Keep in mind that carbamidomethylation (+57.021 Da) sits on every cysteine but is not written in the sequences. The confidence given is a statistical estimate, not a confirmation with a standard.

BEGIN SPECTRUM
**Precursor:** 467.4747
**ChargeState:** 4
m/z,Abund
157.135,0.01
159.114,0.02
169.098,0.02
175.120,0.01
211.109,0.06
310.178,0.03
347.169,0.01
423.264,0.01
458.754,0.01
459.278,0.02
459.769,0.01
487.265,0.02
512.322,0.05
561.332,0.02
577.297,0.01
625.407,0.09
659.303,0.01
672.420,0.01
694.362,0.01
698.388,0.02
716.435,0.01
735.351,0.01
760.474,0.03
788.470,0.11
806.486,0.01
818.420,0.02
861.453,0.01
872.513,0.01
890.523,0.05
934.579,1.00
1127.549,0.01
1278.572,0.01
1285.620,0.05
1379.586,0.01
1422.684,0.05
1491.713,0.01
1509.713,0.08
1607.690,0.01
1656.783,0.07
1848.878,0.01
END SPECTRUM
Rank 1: LN[-17.0265]FSHGTHEYHAETIK
Match confidence: moderate, 75%
Alternatives: nothing close
Precursor neutral mass: 1865.870 Da
Assigned peaks:
m/z 211.109: b2
m/z 561.332: y5
m/z 698.388: y6
m/z 861.453: y7
m/z 1127.549: y9
m/z 1285.620: y11
m/z 1422.684: y12
m/z 1491.713: y13-H2O
m/z 1509.713: y13
m/z 1607.690: b14
m/z 1656.783: y14

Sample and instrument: The material is from Homo sapiens. The proteins had been digested by trypsin. Acquisition was done on Orbitrap Exploris 480. The software merged each recognised isotope cluster into one peak at charge 1.